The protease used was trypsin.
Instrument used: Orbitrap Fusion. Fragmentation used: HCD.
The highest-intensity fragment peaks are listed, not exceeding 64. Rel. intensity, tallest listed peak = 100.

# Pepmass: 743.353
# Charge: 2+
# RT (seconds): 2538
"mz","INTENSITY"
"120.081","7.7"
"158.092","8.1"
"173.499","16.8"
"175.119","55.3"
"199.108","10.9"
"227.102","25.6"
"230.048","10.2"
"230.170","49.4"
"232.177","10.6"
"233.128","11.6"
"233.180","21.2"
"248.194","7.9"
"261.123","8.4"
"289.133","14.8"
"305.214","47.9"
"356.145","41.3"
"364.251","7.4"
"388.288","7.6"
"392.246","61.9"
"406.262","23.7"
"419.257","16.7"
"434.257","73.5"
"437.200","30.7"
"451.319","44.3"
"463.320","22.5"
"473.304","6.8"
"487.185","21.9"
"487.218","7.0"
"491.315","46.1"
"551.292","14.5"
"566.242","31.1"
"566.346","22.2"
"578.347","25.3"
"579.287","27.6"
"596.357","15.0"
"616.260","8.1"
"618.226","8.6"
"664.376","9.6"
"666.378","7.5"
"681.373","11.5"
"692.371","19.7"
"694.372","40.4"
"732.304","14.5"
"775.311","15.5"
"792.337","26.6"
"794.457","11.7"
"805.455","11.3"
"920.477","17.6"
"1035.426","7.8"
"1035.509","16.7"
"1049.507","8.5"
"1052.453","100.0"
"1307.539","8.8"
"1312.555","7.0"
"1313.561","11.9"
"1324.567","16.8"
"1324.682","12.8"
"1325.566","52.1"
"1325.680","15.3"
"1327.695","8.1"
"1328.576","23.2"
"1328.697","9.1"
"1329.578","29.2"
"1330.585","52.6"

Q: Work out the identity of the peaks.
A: 158.092 is y1-NH3+; 175.119 is y1+; 289.133 is y2-NH3+; 305.214 is tag ion; 356.145 is int. PEE; 406.262 is a1+; 434.257 is b1+; 437.200 is y3+; 487.185 is int. PEEM; 487.218 is int. PYPE; 566.242 is y4+; 616.260 is int. PYPEE; 618.226 is int. PEEMM; 666.378 is a3+; 694.372 is b3+; 775.311 is y6-NH3+; 792.337 is y6+; 1035.426 is y8-NH3+; 1049.507 is b6+; 1052.453 is y8+

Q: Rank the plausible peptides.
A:
  [+304.2071]-EPYPEEMMR | 0.99
Likely also present: [+304.2071]-NC[+57.0215]ILDDK[+304.2071], charge 2, m/z 743.41; its peaks: 451.319 is y1+; 566.346 is y2+; 579.287 is b2+; 681.373 is y3+; 692.371 is b3+; 794.457 is y4+; 805.455 is b4+; 920.477 is b5+; 1035.509 is b6+